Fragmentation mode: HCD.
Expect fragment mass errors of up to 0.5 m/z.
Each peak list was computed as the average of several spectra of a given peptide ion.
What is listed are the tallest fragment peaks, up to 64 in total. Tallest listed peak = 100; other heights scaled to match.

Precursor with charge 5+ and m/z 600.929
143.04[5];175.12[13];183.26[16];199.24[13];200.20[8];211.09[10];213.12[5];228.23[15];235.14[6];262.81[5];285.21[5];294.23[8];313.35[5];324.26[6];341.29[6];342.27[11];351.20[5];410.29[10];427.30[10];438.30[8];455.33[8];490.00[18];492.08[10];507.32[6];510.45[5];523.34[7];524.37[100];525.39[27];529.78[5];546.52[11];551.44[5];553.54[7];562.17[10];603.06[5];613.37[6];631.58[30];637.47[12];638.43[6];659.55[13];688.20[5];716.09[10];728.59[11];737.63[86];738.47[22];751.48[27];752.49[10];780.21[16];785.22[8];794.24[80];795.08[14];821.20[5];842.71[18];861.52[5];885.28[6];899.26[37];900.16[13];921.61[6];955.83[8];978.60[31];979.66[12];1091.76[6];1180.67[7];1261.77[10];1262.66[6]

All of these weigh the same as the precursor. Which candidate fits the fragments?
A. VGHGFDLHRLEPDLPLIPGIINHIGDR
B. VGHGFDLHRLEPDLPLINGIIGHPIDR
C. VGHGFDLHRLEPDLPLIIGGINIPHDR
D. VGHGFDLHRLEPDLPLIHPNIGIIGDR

Option C, VGHGFDLHRLEPDLPLIIGGINIPHDR. Match counts for b and y ions: 23 for A, 21 for B, 29 for C and 21 for D.

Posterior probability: 0.99
Annotation: 175.12 = y1, 427.30 = y3, 524.37 = y4, 262.81 = y4^2, 637.47 = y5, 751.48 = y6, 921.61 = y8, 978.60 = y9, 490.00 = y9^2, 1091.76 = y10, 546.52 = y10^2, 603.06 = y11^2, 659.55 = y12^2, 294.23 = b3, 351.20 = b4, 613.37 = b6, 1261.77 = b11, 631.58 = b11^2, 737.63 = b13^2, 492.08 = b13^3, 794.24 = b14^2, 842.71 = b15^2, 562.17 = b15^3, 899.26 = b16^2, 955.83 = b17^2, 410.29 = y3-NH3, 507.32 = y4-NH3, 728.59 = b13-H2O^2, 785.22 = b14-H2O^2, 525.39 = y4 iso1, 638.43 = y5 iso1, 752.49 = y6 iso1, 979.66 = y9 iso1, 1262.66 = b11 iso1